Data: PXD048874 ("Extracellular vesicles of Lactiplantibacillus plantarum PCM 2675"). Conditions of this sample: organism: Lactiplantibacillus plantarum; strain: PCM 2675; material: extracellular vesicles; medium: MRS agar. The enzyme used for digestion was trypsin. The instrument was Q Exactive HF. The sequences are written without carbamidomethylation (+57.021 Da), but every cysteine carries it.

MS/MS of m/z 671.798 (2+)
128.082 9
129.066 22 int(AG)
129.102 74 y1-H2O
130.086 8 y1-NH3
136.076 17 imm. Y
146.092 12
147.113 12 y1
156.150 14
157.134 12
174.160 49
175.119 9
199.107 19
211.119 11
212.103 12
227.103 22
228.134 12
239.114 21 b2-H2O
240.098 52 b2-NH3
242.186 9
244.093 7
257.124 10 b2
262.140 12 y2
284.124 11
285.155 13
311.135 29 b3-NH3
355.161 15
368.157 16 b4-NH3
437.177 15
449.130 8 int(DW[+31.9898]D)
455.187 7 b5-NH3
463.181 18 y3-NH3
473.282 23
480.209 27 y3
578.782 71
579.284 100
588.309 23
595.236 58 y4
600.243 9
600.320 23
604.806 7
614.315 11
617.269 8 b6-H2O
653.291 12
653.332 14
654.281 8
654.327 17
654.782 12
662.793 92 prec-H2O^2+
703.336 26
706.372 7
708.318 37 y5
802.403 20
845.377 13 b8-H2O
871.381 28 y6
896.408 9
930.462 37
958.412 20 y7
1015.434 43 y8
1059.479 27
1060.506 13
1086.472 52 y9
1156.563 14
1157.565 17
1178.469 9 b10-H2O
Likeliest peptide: QQAGSYIDW[+31.9898]DK, probable
Chemical formula: C58H83N15O22
Theoretical neutral mass: 1341.5837 Da
Intensity explained: 48%
Bonds covered: 9 of 10
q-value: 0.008
Protein: Fructose permease IID component (LPJSA22_00590, A0A151G8Y6)
Position in protein: 221-231
Order not shown by the fragments: none